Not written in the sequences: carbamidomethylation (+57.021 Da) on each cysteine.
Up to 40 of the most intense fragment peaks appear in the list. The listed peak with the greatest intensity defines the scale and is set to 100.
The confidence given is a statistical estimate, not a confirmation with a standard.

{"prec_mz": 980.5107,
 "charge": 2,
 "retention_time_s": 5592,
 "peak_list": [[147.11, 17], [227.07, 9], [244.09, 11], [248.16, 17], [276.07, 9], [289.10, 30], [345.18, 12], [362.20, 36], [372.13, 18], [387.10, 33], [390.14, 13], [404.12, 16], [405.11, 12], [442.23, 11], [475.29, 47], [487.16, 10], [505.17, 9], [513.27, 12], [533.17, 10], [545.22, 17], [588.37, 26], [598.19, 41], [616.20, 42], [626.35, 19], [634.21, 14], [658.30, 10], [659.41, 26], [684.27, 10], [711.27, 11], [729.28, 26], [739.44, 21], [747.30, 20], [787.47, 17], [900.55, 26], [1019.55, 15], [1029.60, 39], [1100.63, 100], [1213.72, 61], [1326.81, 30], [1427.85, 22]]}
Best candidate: EDCQTLIAELQALLNTK
Confidence: confident, 99%
Formula: C83H142N22O30S
Calculated monoisotopic mass: 1958.9983 Da
Explained intensity: 80%
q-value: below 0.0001
Residues the ladder does not order: E1-C3
What each peak is: 1100.63 -> y10; 1213.72 -> y11; 475.29 -> y4; 616.20 -> b5-H2O; 1029.60 -> y9; 362.20 -> y3; 387.10 -> b3-H2O; 289.10 -> internal CQ; 1326.81 -> y12; 729.28 -> b6-H2O; 588.37 -> y5; 900.55 -> y8; 659.41 -> y6; 1427.85 -> y13; 747.30 -> b6; 372.13 -> internal CQT-H2O; 787.47 -> y7; 248.16 -> y2; 147.11 -> y1; 404.12 -> internal DCQ; 634.21 -> b5; 390.14 -> internal CQT; 405.11 -> b3; 345.18 -> y3-NH3; 442.23 -> internal AELQ; 533.17 -> b4; 276.07 -> internal DC; 227.07 -> b2-H2O

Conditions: Digest: trypsin. Which fragmentation method? HCD.